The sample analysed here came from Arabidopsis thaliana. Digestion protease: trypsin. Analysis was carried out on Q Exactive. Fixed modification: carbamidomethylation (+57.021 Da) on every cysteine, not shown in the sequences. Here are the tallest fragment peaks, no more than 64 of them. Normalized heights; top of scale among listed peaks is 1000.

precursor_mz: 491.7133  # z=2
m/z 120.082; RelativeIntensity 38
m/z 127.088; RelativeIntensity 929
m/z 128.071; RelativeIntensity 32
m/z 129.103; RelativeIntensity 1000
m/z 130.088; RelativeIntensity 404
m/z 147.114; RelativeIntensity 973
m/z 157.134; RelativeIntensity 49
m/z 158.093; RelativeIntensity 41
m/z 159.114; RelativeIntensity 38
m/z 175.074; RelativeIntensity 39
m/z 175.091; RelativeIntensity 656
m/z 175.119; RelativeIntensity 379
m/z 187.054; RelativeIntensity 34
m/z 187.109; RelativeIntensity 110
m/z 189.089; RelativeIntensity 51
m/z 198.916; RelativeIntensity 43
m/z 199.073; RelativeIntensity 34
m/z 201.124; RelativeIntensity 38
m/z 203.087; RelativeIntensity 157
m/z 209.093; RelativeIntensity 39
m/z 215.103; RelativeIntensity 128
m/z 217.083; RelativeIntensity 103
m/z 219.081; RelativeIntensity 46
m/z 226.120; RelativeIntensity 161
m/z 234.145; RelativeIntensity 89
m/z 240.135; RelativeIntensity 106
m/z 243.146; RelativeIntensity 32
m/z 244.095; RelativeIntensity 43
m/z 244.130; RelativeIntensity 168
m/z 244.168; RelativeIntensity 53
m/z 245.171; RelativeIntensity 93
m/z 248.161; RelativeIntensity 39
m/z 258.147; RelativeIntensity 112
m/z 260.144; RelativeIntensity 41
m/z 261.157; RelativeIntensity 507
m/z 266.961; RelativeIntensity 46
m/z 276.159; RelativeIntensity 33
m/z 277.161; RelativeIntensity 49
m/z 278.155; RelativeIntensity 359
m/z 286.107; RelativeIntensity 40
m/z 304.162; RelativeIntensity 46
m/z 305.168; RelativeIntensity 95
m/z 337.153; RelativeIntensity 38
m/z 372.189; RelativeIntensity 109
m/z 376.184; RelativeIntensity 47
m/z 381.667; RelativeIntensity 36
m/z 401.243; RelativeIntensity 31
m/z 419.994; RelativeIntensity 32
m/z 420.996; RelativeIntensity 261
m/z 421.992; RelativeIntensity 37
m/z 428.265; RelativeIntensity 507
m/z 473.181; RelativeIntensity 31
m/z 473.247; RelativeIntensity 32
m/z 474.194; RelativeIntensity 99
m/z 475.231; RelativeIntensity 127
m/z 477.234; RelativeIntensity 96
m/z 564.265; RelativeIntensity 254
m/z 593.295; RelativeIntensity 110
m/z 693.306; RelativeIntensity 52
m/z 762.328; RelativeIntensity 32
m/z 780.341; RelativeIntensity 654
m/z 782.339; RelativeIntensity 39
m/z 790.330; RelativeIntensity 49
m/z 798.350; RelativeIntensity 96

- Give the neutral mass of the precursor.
  From (m/z − 1.00728) × 2 we get 981.412 Da.

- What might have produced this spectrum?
  AMSESSENK, 0.99

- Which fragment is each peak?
  147.11: y1; 261.16: y2; 477.23: y4; 564.27: y5; 693.31: y6; 780.34: y7; 203.09: b2; 129.10: y1-H2O; 130.09: y1-NH3; 243.15: y2-H2O; 244.13: y2-NH3; 372.19: y3-H2O; 762.33: y7-H2O; 381.67: y7-H2O 2+; 175.09: a2; 175.07: SS internal; 189.09: SE-CO internal; 199.07: SE-H2O internal; 217.08: SE internal; 219.08: MS internal; 244.10: EN internal

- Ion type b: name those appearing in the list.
  b2.

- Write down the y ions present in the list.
  y1, y2, y4, y5, y6 and y7.

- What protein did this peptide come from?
  Enoyl-[acyl-carrier-protein] reductase [NADH], chloroplastic (MOD1, Q9SLA8), residues 75 to 83; number of other genes with the same peptide: 1.